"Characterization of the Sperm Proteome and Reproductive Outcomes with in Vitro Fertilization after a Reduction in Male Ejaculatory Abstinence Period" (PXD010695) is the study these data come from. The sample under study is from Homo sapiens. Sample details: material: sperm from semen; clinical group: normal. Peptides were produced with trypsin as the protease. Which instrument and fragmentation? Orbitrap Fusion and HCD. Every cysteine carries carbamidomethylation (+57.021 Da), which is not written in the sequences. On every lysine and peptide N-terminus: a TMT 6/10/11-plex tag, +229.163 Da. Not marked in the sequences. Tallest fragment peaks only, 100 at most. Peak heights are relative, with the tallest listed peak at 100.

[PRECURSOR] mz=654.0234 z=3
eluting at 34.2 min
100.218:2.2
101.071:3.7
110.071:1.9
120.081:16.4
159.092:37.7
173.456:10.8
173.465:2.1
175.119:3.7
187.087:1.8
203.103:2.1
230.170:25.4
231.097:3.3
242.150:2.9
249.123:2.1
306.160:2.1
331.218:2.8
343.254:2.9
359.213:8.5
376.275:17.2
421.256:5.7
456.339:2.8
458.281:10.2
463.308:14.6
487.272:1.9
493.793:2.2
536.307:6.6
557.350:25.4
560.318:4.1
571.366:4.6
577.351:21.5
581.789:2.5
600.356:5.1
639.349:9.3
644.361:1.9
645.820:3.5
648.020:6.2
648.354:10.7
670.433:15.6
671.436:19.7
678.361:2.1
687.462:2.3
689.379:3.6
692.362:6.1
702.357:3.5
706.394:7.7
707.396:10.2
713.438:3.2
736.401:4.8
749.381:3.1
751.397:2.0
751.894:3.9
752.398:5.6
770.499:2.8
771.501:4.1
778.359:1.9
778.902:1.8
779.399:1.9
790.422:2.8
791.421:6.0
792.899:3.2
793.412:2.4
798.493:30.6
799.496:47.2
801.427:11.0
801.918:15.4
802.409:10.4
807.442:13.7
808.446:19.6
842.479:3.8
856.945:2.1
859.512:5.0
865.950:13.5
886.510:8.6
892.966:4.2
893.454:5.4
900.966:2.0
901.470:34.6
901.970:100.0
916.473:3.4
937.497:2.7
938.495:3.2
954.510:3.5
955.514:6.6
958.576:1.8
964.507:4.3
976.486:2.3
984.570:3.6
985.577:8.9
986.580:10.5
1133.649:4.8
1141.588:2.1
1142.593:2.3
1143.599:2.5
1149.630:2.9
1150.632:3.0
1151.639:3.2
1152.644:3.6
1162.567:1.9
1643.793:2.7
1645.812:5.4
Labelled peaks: none
Ranking: not identified
Measured neutral mass: 1959.048 Da